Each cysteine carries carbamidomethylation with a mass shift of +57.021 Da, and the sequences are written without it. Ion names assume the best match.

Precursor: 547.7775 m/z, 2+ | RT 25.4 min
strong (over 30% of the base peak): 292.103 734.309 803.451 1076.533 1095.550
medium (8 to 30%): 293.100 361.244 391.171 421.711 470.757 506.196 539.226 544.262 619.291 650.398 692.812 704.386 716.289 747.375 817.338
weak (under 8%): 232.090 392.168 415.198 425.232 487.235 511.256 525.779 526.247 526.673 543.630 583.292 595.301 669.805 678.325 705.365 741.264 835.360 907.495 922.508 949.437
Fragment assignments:
- 803.451: y(7)
- 292.103: b(3)
- 734.309: b(7)
- 506.196: b(5)
- 470.757: y(8)(2+)
- 361.244: y(3)
- 716.289: b(7)-H2O
- 817.338: b(8)-H2O
- 391.171: b(4)
- 704.386: y(6)
- 835.360: b(8)
- 922.508: y(8)-H2O
Likeliest peptide: GD(-h2o)HVDLDTLK
Match confidence: high
Modifications: dehydration on D2 | Theoretical neutral mass: 1093.5404 Da | Precursor error: +0.1 ppm | Bond coverage: 6 of 9 | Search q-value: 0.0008 | Species: Caulobacter vibrioides | Precursor neutral mass: 1093.540 Da

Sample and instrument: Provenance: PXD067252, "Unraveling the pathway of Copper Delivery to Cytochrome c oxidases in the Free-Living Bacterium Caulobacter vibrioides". The sample is from Caulobacter vibrioides NA1000. The enzyme used for digestion was trypsin. Source instrument: timsTOF Pro.